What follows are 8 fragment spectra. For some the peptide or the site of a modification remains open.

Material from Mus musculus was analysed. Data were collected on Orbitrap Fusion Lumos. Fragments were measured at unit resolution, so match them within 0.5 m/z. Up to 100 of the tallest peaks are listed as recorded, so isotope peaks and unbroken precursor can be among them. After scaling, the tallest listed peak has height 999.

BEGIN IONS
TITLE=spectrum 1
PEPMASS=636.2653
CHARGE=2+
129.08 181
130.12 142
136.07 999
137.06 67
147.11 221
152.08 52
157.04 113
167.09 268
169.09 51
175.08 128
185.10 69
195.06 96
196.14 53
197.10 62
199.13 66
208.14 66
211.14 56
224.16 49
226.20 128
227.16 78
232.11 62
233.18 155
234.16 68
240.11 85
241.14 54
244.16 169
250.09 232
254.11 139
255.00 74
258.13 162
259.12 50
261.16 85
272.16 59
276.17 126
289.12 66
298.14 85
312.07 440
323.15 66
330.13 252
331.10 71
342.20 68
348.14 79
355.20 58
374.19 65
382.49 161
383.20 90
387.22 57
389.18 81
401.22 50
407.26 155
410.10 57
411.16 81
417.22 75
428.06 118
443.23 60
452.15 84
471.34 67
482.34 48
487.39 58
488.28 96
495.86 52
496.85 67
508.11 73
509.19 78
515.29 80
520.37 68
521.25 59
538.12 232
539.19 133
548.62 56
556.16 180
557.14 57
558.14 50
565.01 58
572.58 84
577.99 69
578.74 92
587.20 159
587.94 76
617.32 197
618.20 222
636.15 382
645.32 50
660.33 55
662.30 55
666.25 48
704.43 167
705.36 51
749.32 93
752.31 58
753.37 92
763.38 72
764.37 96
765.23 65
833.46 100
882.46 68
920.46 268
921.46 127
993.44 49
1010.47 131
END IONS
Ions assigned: 147.11: y_1; 276.17: y_2; 407.26: y_3; 520.37: y_4; 617.32: y_5; 704.43: y_6; 833.46: y_7; 417.22: y_7^2+; 920.46: y_8; 752.31: b_7; 129.08: y_1-H2O; 258.13: y_2-H2O; 389.18: y_3-H2O; 157.04: b_2-H3PO4; 254.11: b_3-H3PO4; 411.16: a_4; 587.20: prec-H3PO4^2+; 705.36: y_6 M+1; 921.46: y_8 M+1
Ranking: {"SS[Phospho]PSESPLMEK": "highly likely", "S[Phospho]SPSESPLMEK": "less likely"}
The peaks do not settle the modification site.
Precursor mass error: +0.6 ppm; Source protein: Sodium-dependent phosphate transporter 1 (Slc20a1, Q61609); Measured neutral mass: 1270.516 Da

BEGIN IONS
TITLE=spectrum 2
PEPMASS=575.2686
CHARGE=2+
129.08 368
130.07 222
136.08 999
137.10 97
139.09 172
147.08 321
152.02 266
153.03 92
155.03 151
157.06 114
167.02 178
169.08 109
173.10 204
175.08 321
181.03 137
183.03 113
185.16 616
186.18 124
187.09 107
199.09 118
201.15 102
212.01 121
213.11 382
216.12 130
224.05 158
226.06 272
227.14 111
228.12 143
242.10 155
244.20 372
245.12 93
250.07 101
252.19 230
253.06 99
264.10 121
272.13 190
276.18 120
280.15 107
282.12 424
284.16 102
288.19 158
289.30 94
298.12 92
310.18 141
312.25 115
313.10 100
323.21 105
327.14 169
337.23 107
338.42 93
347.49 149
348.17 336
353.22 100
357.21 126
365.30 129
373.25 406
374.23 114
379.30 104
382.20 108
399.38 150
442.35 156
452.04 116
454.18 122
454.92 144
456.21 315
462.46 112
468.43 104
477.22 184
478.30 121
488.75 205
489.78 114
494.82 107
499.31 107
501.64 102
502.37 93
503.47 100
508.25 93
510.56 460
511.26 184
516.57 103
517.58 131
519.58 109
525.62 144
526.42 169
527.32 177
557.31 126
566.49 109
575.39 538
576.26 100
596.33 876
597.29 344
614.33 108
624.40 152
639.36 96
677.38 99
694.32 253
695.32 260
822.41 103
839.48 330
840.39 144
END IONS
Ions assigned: 175.08: y_1; 276.18: y_2; 373.25: y_3; 694.32: y_6; 213.11: b_2; 327.14: b_3; 456.21: b_4; 157.06: y_1-H2O; 499.31: y_5-H3PO4; 596.33: y_6-H3PO4; 839.48: y_8-H3PO4; 310.18: b_3-NH3; 185.16: a_2; 566.49: prec-H2O^2+; 374.23: y_3 M+1; 840.39: y_8-H3PO4 M+1
Ranking: {"VLNEPGS[Phospho]PTR": "almost certain"}
Precursor mass error: -0.0 ppm; Source protein: Ankyrin repeat domain-containing protein 34C (Ankrd34c, Q8BLB8); Measured neutral mass: 1148.523 Da

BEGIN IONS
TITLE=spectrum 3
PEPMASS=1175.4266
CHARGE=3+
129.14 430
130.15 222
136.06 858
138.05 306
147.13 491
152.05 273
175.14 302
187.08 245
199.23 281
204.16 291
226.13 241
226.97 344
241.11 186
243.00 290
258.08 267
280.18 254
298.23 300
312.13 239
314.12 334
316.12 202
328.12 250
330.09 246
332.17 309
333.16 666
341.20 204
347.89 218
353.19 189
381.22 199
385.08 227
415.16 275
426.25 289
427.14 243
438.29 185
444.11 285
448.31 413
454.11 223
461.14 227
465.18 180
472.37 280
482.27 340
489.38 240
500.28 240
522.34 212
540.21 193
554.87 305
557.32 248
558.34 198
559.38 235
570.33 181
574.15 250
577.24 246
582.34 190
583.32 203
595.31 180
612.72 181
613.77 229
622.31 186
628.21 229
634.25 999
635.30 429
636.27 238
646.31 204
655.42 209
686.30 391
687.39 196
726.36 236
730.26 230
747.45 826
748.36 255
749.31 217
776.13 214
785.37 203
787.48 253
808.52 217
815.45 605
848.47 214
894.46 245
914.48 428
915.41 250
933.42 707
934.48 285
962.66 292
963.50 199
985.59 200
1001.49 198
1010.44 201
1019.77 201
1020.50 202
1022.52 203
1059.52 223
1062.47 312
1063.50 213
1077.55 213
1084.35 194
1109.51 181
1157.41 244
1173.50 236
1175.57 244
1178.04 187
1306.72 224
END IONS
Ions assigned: -
Ranking: no confident match
Measured neutral mass: 3523.258 Da

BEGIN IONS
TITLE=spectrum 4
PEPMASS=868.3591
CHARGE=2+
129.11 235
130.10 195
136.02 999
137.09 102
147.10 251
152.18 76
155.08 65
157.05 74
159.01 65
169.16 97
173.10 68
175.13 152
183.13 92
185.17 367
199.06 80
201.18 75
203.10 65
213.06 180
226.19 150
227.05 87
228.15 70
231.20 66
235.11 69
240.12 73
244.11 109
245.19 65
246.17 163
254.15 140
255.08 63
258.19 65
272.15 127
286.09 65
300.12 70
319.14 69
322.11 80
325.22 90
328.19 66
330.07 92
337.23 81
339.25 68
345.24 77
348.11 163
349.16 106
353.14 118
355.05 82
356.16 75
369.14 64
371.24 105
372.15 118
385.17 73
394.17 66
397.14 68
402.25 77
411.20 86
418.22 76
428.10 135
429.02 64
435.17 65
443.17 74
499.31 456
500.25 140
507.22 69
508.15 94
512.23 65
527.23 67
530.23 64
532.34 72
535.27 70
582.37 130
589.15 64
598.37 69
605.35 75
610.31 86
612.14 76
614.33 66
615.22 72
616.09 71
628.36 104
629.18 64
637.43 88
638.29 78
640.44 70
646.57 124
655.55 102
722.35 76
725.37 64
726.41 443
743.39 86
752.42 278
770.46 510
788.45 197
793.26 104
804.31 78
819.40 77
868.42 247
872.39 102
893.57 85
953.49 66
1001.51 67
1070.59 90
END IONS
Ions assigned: 147.10: y_1; 246.17: y_2; 345.24: y_3; 402.25: y_4; 499.31: y_5; 628.36: y_6; 743.39: y_7; 372.15: y_7^2+; 872.39: y_8; 1001.51: y_9; 213.06: b_2; 300.12: b_3; 129.11: y_1-H2O; 328.19: y_3-NH3; 385.17: y_4-NH3; 610.31: y_6-H2O; 725.37: y_7-H2O; 726.41: y_7-NH3; 1070.59: y_10-H3PO4; 369.14: b_4-H3PO4; 637.43: b_6-H3PO4; 185.17: a_2; 272.15: a_3; 500.25: y_5 M+1
Ranking: {"VLSS[Phospho]TS[Phospho]EEDEPGVVK": "less likely", "VLSS[Phospho]T[Phospho]SEEDEPGVVK": "less likely", "VLSST[Phospho]S[Phospho]EEDEPGVVK": "less likely", "VLS[Phospho]STS[Phospho]EEDEPGVVK": "less likely"}
The peaks do not settle the modification site.
Source protein: Nuclear receptor coactivator 7 (Ncoa7, Q6DFV7); Measured neutral mass: 1734.704 Da

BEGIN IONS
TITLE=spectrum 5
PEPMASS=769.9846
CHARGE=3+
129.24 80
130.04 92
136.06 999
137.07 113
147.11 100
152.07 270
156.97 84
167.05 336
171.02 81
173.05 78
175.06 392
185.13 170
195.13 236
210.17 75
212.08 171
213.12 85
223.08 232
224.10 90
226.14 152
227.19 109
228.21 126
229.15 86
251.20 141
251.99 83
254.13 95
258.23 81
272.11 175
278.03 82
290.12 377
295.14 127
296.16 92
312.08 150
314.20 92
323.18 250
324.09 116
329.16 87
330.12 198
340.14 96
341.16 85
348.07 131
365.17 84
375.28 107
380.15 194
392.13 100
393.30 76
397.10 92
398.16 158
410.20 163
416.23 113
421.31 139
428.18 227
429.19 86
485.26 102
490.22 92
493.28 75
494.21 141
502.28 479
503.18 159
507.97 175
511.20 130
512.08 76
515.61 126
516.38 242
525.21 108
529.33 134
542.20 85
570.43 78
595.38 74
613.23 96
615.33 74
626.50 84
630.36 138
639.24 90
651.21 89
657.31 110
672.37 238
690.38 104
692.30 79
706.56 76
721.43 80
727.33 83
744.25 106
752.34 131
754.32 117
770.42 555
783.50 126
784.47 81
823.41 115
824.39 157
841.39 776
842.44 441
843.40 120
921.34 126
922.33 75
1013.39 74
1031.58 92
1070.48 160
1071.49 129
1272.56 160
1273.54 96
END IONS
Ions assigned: 175.06: y_1; 290.12: y_2; 502.28: y_4; 630.36: y_5; 744.25: y_6; 841.39: y_7; 421.31: y_7^2+; 1013.39: y_9; 1070.48: y_10; 1272.56: y_12; 272.11: y_2-H2O; 485.26: y_4-NH3; 613.23: y_5-NH3; 727.33: y_6-NH3; 823.41: y_7-H2O; 329.16: b_4-H2O; 416.23: b_5-H2O; 529.33: b_6-H2O; 503.18: y_4 M+1; 842.44: y_7 M+1; 1071.49: y_10 M+1; 1273.54: y_12 M+1
Ranking: {"GSTTSIPS[Phospho]PQSDGGDPNQPDDR": "more likely than not", "GSTTS[Phospho]IPSPQSDGGDPNQPDDR": "less likely", "GSTTSIPSPQS[Phospho]DGGDPNQPDDR": "less likely"}
The peaks do not settle the modification site.
Source protein: Nucleotidyltransferase MB21D2 (Mb21d2, Q8C525); Measured neutral mass: 2306.932 Da

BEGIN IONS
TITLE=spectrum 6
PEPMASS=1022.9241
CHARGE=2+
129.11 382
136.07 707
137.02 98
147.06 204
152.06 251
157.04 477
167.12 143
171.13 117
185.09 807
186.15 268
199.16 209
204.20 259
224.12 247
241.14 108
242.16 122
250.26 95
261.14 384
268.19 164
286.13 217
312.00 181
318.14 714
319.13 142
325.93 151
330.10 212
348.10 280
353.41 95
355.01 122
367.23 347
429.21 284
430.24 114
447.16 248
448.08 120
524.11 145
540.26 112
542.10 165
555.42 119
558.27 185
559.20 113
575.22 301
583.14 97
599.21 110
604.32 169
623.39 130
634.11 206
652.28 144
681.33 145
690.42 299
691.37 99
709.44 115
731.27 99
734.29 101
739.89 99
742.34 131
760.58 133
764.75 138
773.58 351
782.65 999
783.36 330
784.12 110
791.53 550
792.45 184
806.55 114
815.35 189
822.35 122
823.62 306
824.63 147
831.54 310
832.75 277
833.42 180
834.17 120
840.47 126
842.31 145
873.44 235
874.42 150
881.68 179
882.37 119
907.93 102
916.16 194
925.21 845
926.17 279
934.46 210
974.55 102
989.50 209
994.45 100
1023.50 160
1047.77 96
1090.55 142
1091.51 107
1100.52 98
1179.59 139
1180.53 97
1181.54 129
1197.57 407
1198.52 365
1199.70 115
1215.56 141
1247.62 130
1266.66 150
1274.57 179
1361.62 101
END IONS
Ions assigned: 147.06: y_1; 204.20: y_2; 261.14: y_3; 318.14: y_4; 447.16: y_5; 575.22: y_6; 690.42: y_7; 1198.52: y_11; 185.09: b_2; 286.13: b_3; 129.11: y_1-H2O; 429.21: y_5-H2O; 558.27: y_6-NH3; 873.44: y_9-H3PO4; 1100.52: y_11-H3PO4; 1197.57: y_12-H3PO4; 831.54: y_16-H3PO4^2+; 167.12: b_2-H2O; 268.19: b_3-H2O; 652.28: b_7-H3PO4; 1090.55: b_11-H3PO4; 157.04: a_2; 430.24: y_5-H2O M+1; 691.37: y_7 M+1; 874.42: y_9-H3PO4 M+1; 1091.51: b_11-H3PO4 M+1; 1199.70: y_11 M+1
Ranking: {"SPTPSLS[Phospho]PARNS[Phospho]DQEGGGK": "about even", "SPT[Phospho]PSLS[Phospho]PARNSDQEGGGK": "less likely", "SPT[Phospho]PSLSPARNS[Phospho]DQEGGGK": "less likely"}
The peaks do not settle the modification site.
Source protein: Serine/arginine repetitive matrix protein 1 (Srrm1, Q52KI8); Measured neutral mass: 2043.834 Da

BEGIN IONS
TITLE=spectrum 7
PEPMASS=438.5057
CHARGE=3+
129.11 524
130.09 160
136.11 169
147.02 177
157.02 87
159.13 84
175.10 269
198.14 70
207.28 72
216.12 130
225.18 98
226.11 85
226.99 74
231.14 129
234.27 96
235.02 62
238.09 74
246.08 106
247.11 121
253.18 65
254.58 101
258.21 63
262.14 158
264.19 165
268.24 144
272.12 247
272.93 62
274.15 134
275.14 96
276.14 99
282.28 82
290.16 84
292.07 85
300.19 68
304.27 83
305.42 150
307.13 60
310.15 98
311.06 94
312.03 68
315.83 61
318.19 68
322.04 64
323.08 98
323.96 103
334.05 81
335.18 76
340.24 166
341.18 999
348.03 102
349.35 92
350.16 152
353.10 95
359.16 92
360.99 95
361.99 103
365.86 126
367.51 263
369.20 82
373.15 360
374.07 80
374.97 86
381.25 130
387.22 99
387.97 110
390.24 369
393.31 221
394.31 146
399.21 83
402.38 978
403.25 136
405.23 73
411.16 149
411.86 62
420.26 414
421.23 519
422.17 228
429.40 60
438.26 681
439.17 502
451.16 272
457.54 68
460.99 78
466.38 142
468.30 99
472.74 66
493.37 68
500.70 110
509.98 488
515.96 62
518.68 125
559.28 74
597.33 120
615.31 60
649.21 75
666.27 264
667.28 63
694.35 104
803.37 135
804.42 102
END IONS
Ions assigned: -
Ranking: unidentified
Measured neutral mass: 1312.495 Da

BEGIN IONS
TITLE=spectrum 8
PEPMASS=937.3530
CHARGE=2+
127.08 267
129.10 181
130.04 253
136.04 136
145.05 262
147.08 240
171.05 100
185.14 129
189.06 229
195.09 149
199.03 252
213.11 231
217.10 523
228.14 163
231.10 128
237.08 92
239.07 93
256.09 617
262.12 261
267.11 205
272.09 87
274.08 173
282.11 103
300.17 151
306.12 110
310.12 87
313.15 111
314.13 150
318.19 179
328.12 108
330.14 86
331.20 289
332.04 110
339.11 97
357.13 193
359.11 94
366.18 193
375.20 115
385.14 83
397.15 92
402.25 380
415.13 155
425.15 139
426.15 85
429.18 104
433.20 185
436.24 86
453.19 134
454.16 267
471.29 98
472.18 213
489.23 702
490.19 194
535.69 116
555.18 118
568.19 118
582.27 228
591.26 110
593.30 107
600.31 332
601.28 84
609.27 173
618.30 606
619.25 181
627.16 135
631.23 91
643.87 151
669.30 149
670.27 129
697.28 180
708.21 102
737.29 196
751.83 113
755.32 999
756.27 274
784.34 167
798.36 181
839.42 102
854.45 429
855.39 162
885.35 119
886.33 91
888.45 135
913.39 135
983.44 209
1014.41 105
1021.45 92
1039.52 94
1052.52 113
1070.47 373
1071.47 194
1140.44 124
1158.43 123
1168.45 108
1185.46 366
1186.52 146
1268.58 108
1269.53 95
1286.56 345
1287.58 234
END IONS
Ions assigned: 147.08: y_1; 262.12: y_2; 429.18: y_3; 1168.45: y_10; 145.05: b_2; 274.08: b_3; 375.20: b_4; 591.26: b_6; 1021.45: b_10; 1158.43: b_11; 129.10: y_1-H2O; 130.04: y_1-NH3; 331.20: y_3-H3PO4; 402.25: y_4-H3PO4; 489.23: y_5-H3PO4; 618.30: y_6-H3PO4; 755.32: y_7-H3PO4; 854.45: y_8-H3PO4; 983.44: y_9-H3PO4; 1070.47: y_10-H3PO4; 1185.46: y_11-H3PO4; 1286.56: y_12-H3PO4; 127.08: b_2-H2O; 256.09: b_3-H2O; 357.13: b_4-H2O; 472.18: b_5-H2O; 1140.44: b_11-H2O; 888.45: prec-H3PO4^2+; 619.25: y_6-H3PO4 M+1; 756.27: y_7-H3PO4 M+1; 855.39: y_8-H3PO4 M+1; 1071.47: y_10-H3PO4 M+1; 1186.52: y_11-H3PO4 M+1
Ranking: {"GSETDTDSEVHESAS[Phospho]DK": "more likely than not", "GSETDTDSEVHES[Phospho]ASDK": "less likely"}
The peaks do not settle the modification site.
Source protein: Protein PRRC2C (Prrc2c, Q3TLH4); Measured neutral mass: 1872.691 Da